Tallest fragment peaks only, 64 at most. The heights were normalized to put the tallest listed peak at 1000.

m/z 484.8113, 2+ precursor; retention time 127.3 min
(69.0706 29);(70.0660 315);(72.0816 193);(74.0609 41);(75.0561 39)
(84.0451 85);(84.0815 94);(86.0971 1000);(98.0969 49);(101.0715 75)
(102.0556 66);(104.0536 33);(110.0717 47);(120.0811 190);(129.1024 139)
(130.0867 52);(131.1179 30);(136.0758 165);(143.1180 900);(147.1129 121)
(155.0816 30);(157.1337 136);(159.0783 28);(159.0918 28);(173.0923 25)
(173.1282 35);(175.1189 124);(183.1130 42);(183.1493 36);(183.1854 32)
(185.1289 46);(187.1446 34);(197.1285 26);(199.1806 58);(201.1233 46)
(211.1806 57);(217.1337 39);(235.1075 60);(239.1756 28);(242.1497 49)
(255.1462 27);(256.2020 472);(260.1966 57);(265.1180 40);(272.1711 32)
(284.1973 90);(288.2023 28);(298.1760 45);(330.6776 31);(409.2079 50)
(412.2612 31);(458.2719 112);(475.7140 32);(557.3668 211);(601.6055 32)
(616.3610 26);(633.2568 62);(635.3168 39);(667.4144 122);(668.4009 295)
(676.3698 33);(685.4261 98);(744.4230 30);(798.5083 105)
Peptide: (cam)-IIQPSLLK (prob. 0.85)
PTMs: carbamidomethylation on the N-terminus
Precursor error: +1.5 ppm
Matched intensity: 66%
Bonds covered: 5 of 7
Neutral mass: 967.608 Da
Annotation: 147.1129 is y_1 | 260.1966 is y_2 | 557.3668 is y_5 | 685.4261 is y_6 | 798.5083 is y_7 | 284.1973 is b_2 | 129.1024 is y_1-H2O | 130.0867 is y_1-NH3 | 667.4144 is y_6-H2O | 668.4009 is y_6-NH3 | 143.1180 is a_1 | 256.2020 is a_2 | 173.1282 is SL-CO internal | 183.1130 is SL-H2O internal | 201.1233 is SL internal | 242.1497 is IQ internal | 298.1760 is PSL internal | 70.0660 is immonium P | 84.0451 is immonium Q-NH3 | 84.0815 is immonium K-NH3 | 86.0971 is immonium L/I | 101.0715 is immonium Q

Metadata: Digestion was done with trypsin. Precursors were fragmented using HCD; instrument: Q Exactive.